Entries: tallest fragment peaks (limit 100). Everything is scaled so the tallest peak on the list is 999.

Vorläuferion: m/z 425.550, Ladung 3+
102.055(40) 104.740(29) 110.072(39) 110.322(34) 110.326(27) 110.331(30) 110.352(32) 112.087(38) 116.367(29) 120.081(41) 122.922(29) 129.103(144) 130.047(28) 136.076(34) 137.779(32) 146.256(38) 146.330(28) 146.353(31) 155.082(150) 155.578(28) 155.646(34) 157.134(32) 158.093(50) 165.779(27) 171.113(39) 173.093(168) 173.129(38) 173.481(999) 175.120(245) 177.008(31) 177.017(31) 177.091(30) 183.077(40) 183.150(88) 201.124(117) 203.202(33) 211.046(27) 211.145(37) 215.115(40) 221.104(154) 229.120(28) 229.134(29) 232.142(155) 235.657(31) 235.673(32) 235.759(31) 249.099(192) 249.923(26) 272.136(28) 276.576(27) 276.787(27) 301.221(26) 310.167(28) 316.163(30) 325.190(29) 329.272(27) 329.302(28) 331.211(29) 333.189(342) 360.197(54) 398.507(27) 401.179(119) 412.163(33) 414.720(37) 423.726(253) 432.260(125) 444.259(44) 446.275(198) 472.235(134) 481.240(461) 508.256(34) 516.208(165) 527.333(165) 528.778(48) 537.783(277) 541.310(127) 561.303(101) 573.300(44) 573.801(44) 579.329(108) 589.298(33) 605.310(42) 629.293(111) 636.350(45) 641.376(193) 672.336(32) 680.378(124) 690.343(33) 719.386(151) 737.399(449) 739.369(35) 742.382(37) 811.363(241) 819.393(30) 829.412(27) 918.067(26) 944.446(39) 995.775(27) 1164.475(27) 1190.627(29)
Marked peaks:
y1 +R: 175.120
y2 +G: 232.142
y3 +T: 333.189
y4 +L: 446.275
y5 +D: 561.303
y6 +E: 690.343
y7^2+ +R: 423.726
y8^2+ +D: 481.240
y9^2+ +I: 537.783
y10^2+ +A: 573.300
y1-NH3: 158.093
y2-NH3: 215.115
y3-NH3: 316.163
y6-H2O: 672.336
y7-NH3: 829.412
y7-H2O^2+: 414.720
y8-NH3: 944.446
y8-H2O^2+: 472.235
y9-H2O^2+: 528.778
b2-H2O: 183.077
b7-H2O: 811.363
a1: 102.055
a2: 173.093
int DRE: 401.179
int DRED: 516.208
immonium R-NH3: 112.087
y10^2+ isotope: 573.801
Peptide: EAIDREDLTGR
Posterior probability: 0.99
PTMs: none | Calculated monoisotopic mass: 1273.6262 Da | Intensity explained: 39% | Bond coverage: 10 of 10 | From protein: Membrane protein, putative (DVU_1762, Q72B74) | Protein positions: 55-65 | Neutral mass: 1273.628 Da | Order taken from the database: none
Further peaks fit a co-eluting peptide: IGTFTGVR/2 at m/z 425.74, with b2 171.113, y3 331.211, y4 432.260, y5 579.329, y6 680.378, y7 737.399

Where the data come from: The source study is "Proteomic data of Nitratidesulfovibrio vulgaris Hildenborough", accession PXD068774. Taxon: Nitratidesulfovibrio vulgaris str. Hildenborough. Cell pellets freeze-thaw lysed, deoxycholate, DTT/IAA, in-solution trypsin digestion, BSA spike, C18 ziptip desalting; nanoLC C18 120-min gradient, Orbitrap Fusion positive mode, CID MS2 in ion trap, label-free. Conditions of this sample: strain: Hildenborough DSM 644; material: whole cell pellet; treatment: no sulfamethoxazole; dose: 0 µM; medium: hydrogen, acetate, sulfate; time: day 31, late stationary phase; extract: tryptic digest of crude extract. The protease used was trypsin. Data were collected with HCD fragmentation on Orbitrap Fusion.